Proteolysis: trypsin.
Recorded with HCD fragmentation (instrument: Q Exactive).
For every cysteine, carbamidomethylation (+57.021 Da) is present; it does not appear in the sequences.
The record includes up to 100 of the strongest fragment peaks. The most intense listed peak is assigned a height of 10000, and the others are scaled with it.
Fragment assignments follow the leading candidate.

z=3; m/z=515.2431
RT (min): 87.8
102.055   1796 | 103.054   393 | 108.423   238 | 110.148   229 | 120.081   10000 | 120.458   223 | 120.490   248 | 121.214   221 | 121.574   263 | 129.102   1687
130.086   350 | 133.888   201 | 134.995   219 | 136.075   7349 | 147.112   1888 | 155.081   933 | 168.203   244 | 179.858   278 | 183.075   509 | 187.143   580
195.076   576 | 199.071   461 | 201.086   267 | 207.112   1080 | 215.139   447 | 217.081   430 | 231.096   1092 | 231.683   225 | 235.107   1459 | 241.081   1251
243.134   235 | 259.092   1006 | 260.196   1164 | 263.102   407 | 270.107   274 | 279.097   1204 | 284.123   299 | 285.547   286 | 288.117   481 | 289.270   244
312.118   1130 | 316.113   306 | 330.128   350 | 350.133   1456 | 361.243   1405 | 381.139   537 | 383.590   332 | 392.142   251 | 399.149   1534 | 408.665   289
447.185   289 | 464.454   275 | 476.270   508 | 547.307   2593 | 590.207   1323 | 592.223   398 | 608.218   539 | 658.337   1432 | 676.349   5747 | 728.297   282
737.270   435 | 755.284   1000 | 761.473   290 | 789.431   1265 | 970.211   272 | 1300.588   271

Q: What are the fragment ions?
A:
- y1, 147.112
- y2, 260.196
- y3, 361.243
- y4, 476.270
- y5, 547.307
- y6, 676.349
- y7, 789.431
- b2, 259.092
- b3, 330.128
- b5, 608.218
- b6, 755.284
- y1-H2O, 129.102
- y1-NH3, 130.086
- y6-H2O, 658.337
- b2-H2O, 241.081
- b3-H2O, 312.118
- b5-H2O, 590.207
- b6-H2O, 737.270
- a1, 102.055
- a2, 231.096
- int EA-H2O, 183.075
- int TL-CO, 187.143
- int DT-H2O, 199.071
- int EA, 201.086
- int AY-CO, 207.112
- int TL, 215.139
- int DT, 217.081
- int AY, 235.107
- int LE, 243.134
- int DF, 263.102
- int ADT-H2O, 270.107
- int YD, 279.097
- int ADT, 288.117
- int EAD, 316.113
- int AYD, 350.133
- Imm-F, 120.081
- Imm-Y, 136.075

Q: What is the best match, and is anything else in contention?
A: EEAYDFLEADTLK - 0.99

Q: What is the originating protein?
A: BMA-ENPL-1, isoform b (bma-enpl-1, A0A1P6C609), residues 261 to 273.

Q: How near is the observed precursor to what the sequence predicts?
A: The expected m/z is 515.2436, making the error -1.0 ppm.

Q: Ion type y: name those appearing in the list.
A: y1, y2, y3, y4, y5, y6 and y7.

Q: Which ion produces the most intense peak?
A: The peak at m/z 120.081 is Imm-F: the immonium ion of phenylalanine.